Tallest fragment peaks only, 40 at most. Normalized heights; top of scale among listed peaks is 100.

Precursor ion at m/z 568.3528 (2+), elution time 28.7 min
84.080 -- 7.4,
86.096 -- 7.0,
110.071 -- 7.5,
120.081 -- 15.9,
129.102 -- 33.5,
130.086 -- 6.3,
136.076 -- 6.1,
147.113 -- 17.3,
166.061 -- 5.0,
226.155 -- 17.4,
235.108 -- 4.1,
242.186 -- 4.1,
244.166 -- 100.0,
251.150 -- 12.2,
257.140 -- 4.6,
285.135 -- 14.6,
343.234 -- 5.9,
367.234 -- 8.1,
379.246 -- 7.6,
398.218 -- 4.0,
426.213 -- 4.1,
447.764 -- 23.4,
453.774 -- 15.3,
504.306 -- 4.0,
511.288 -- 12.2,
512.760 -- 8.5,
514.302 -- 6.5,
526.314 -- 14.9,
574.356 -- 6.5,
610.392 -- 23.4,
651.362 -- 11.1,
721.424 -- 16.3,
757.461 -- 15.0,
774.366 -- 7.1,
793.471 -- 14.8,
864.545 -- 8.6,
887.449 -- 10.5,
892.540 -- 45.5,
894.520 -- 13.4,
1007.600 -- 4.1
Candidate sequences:
  KLHFPGIVPK 99%
Formula: C56H90N14O11
Order taken from the database: P5-I7
Matched peaks: 244.17 (y(2)) | 892.54 (b(8)) | 129.10 (y(1)-H2O) | 447.76 (y(8)^2+) | 610.39 (y(6)) | 226.16 (y(2)-H2O) | 147.11 (y(1)) | 120.08 (imm. F) | 757.46 (y(7)) | 526.31 (b(4)) | 793.47 (b(7)) | 285.14 (internal HF) | 894.52 (y(8)) | 251.15 (internal LH) | 864.55 (a(8)) | 367.23 (internal PGIV) | 379.25 (b(3)) | 110.07 (imm. H) | 84.08 (imm. K-NH3) | 86.10 (imm. L/I) | 130.09 (y(1)-NH3) | 343.23 (y(3)) | 257.14 (internal HF-CO) | 242.19 (b(2)) | 1007.60 (y(9)) | 398.22 (internal LHF) | 504.31 (y(9)^2+)

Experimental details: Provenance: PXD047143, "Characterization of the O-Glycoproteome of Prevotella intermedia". In terms of species, the sample is from Prevotella intermedia ATCC 25611 = DSM 20706. Recorded for this sample: strain: ATCC 25611. Proteins were proteolysed with trypsin. The data come from Orbitrap Fusion Lumos.